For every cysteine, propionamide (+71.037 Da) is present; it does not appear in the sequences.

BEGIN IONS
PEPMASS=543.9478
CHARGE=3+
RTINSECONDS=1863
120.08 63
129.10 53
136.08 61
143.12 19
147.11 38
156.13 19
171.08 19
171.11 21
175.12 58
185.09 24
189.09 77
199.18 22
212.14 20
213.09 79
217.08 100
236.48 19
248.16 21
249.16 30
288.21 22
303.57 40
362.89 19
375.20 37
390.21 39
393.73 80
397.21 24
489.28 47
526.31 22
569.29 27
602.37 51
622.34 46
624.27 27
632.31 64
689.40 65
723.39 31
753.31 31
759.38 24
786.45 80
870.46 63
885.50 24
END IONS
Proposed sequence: M(ox)KVAADPDPSLVSQR (99%)
Mass error: +1.4 ppm
Intensity explained: 34%
Precursor neutral mass: 1628.822 Da
Order not shown by the fragments: M1-V3, A4-D6, P7-D8, S13-Q14
Matched peaks: y1+ 175.12 | y3+ 390.21 | y4+ 489.28 | y5+ 602.37 | y6+ 689.40 | y7+ 786.45 | y7++ 393.73 | b3+ 375.20 | b6+ 632.31 | b2-CH4SO+ 212.14

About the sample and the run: Source species: Bos taurus. Experimental condition: strain: German Holstein; material: kidney cortex and medulla; medium: total mixed ration, 15% crude protein. Protease for the digest: trypsin. What were the spectra measured on? Q Exactive HF.